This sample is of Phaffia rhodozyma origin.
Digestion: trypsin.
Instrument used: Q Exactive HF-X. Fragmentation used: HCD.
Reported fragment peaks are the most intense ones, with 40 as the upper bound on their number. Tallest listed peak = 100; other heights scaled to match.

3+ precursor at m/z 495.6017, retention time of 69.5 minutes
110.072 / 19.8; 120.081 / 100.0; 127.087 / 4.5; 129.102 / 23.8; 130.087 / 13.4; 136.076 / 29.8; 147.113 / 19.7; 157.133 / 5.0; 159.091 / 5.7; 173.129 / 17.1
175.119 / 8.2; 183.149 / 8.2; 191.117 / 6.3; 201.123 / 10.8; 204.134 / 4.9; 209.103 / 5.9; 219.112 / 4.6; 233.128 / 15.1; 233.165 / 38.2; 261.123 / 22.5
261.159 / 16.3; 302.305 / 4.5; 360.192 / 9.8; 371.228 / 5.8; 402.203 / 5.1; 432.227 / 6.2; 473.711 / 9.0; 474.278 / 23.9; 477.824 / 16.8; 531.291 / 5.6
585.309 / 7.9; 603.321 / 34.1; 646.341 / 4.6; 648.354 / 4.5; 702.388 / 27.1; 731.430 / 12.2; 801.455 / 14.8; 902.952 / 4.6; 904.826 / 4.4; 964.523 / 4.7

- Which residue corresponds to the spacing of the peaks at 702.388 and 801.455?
  Spacing 99.067 -> valine (V), residue mass 99.068.

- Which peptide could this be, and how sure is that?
  - FLYPYVVEGK[GG]R (confidence 0.99)

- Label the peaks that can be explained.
  Imm-F 120.081; Imm-Y 136.076; y1 175.119; int YP-CO 233.128; a2 233.165; int YP 261.123; b2 261.159; int PYV 360.192; y3 474.278; y8^2+ 531.291; y4-H2O 585.309; y4 603.321; y5 702.388; y6 801.455; y7 964.523